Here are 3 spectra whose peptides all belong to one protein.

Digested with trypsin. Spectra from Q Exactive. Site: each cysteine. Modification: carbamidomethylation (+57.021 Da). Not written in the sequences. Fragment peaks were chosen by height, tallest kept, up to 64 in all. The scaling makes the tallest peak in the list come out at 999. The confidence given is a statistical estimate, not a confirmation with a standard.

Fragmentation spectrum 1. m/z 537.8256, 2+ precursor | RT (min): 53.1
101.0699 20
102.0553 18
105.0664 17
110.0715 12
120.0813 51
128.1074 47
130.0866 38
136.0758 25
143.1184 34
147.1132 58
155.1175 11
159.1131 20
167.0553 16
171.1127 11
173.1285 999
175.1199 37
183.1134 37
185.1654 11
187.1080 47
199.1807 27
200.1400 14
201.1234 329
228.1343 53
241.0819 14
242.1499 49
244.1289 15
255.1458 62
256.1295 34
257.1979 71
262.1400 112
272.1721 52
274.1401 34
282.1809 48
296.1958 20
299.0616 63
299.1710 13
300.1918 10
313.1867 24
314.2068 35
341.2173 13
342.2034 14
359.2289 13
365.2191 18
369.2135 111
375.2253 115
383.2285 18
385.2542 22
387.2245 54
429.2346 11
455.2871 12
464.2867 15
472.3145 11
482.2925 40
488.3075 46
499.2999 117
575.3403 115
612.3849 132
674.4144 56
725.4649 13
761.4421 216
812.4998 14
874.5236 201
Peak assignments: [(147.11, "y1 +K"), (262.14, "y2 +D"), (375.23, "y3 +L"), (488.31, "y4 +L"), (575.34, "y5 +S"), (674.41, "y6 +V"), (761.44, "y7 +S"), (874.52, "y8 +L"), (201.12, "b2 +SI"), (314.21, "b3 +L"), (130.09, "y1-NH3"), (244.13, "y2-H2O"), (183.11, "b2-H2O"), (296.20, "b3-H2O"), (383.23, "b4-H2O"), (482.29, "b5-H2O"), (173.13, "a2"), (159.11, "int SV-CO"), (187.11, "int SV"), (256.13, "int SVS-H2O"), (274.14, "int SVS"), (282.18, "int LSV-H2O"), (300.19, "int LSV"), (342.20, "int LLD"), (387.22, "int LSVS"), (429.23, "int SLLD")]
Candidate: SILSVSLLDK
Reliability: almost certain, 99%
Likely co-fragmented peptide: AGIAVQEGASIINLPR (3+), giving y1 175.12, b3 242.15, y2 272.17, b4 313.19, y3 385.25, y4 499.30, y5 612.38, y6 725.46, y7 812.50

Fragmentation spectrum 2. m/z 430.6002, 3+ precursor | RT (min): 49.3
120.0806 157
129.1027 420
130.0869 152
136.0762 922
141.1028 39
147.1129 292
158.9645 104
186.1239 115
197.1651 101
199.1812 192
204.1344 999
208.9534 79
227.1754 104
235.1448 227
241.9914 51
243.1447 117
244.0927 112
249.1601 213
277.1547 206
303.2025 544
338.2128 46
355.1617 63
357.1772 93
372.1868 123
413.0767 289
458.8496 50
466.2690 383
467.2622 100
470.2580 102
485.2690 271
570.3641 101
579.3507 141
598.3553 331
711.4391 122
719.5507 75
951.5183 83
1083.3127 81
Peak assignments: [(147.11, "y1 +K"), (204.13, "y2 +G"), (303.20, "y3 +V"), (466.27, "y4 +Y"), (579.35, "y5 +I"), (243.14, "b2 +KN"), (372.19, "b3 +E"), (485.27, "b4 +L"), (598.36, "b5 +L"), (711.44, "b6 +L"), (129.10, "y1-H2O"), (130.09, "y1-NH3"), (186.12, "y2-H2O"), (355.16, "b3-NH3"), (467.26, "b4-H2O"), (570.36, "a5"), (199.18, "int LL-CO"), (227.18, "int LL"), (244.09, "int NE"), (249.16, "int IY-CO"), (277.15, "int IY"), (357.18, "int NEL"), (470.26, "int NELL"), (136.08, "immonium Y")]
Candidate: KNELLLIYVGK
Reliability: almost certain, 99%

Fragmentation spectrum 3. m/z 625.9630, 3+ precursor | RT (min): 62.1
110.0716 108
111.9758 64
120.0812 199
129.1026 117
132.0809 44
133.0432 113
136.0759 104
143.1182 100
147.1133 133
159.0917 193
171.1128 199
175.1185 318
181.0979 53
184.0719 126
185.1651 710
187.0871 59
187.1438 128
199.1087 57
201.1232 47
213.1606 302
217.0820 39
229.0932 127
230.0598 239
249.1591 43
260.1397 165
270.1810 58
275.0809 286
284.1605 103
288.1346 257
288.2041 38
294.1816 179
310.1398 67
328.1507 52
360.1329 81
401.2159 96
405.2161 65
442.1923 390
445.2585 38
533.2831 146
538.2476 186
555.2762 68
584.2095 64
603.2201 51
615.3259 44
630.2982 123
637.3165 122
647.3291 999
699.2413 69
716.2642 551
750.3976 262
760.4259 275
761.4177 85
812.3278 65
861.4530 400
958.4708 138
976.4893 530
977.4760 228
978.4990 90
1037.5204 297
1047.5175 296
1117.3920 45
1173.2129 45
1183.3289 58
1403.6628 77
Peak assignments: [(175.12, "y1 +R"), (288.20, "y2 +I"), (533.28, "y4 +NM"), (647.33, "y5 +N"), (760.43, "y6 +I"), (861.45, "y7 +T"), (976.49, "y8 +D"), (1047.52, "y9 +A"), (275.08, "b2 +CN"), (716.26, "b6"), (630.30, "y5-NH3"), (958.47, "y8-H2O"), (584.21, "b5-H2O"), (699.24, "b6-NH3"), (812.33, "b7-NH3"), (133.04, "a1"), (171.11, "int PT-CO"), (181.10, "int PT-H2O"), (199.11, "int PT"), (217.08, "int DT"), (229.09, "int NN"), (310.14, "int PTE-H2O"), (328.15, "int PTE"), (360.13, "int NNM"), (442.19, "int NPTE"), (555.28, "int PTENL")]
Candidate: CNPTENLADTINNMIR
Reliability: almost certain, 99%

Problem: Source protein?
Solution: Uncharacterized protein (TPE_0042, S5ZR86, Treponema pedis).

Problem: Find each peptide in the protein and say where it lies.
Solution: CNPTENLADTINNMIR (34-49), SILSVSLLDK (60-69), KNELLLIYVGK (131-141).

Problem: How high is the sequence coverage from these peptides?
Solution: 11% (37 of 349 residues).